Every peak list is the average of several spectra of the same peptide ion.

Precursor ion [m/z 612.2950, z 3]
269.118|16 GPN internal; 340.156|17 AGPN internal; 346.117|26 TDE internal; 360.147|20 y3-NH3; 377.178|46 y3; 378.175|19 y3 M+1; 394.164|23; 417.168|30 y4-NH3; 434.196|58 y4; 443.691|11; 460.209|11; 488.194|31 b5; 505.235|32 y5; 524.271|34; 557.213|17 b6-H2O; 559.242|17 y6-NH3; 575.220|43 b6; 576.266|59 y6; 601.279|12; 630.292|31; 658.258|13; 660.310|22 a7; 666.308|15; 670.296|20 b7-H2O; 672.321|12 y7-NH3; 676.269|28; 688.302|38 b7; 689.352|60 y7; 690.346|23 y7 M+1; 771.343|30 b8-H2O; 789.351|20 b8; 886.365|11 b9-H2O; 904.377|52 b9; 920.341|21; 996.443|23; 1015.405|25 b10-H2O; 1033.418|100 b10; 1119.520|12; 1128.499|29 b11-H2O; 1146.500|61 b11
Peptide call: IGDDSSLTDEILAAGPNF (prob. 0.99)
Mods: none | Formula: C79H123N19O31 | Calculated monoisotopic mass: 1833.8632 Da | From protein: Phosphoenolpyruvate carboxykinase (ATP) (Q9SLZ0) | Protein's organism: Zea mays | Stretches of unproven order: I1-S5, P16-F18

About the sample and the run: The biological material was derived from Zea mays. The fragments were produced by CID.